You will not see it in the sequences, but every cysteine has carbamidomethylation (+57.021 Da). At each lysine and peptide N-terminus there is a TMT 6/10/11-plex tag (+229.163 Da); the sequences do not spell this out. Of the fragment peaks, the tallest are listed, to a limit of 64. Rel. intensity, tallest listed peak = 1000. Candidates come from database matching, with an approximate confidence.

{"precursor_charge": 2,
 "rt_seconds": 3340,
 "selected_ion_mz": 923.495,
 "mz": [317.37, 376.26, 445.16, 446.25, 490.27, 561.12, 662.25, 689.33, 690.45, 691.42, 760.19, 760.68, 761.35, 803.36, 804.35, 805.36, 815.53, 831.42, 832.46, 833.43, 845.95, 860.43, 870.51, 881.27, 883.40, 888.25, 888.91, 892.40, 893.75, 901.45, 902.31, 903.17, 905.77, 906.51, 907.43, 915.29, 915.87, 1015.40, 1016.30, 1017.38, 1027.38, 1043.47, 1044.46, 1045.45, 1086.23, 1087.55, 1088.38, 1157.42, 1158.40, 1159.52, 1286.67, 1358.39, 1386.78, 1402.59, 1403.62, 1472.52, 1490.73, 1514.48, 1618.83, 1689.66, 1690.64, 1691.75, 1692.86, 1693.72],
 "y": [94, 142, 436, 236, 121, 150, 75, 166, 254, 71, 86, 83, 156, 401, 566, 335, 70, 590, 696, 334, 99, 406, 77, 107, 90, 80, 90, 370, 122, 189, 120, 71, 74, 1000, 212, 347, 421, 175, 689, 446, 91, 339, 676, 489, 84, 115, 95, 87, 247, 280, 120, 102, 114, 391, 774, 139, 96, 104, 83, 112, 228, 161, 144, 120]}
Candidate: SQPFNPDAAQANK [confident, 99%]
Chemical formula: C75[13C]8H130N20[15N]2O25
Calculated mass: 1844.9787 Da
Matched intensity: 22%
Backbone bonds with an ion: 8 of 12
Taxon: Mus musculus
Identified fragments:
mz,ion
831.42,y6
445.16,b2
803.36,b5
915.29,prec-NH3++
1043.47,y8
1015.40,b7
689.33,b4 or y4
561.12,y3
376.26,y1
490.27,y2
1286.67,y10-H2O
317.37,b1
883.40,b6-NH3
1157.42,b9 or y9
760.19,y5
1086.23,b8

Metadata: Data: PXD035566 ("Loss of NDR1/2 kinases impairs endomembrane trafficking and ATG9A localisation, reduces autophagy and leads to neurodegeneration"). Species: Mus musculus. Conditions of this sample: strain: C57BL/6J background; material: hippocampus; time: postnatal day 20; extract: total proteome (phospho-enrichment flow-through), high-pH reversed-phase fraction; tmt mix: 5 control and 5 Ndr1/2 double knockout hippocampi; fraction: high-pH fraction 4. Cleaved with trypsin. Spectra were acquired by CID fragmentation; the instrument was Orbitrap Eclipse. Fragment tolerance: 0.5 m/z.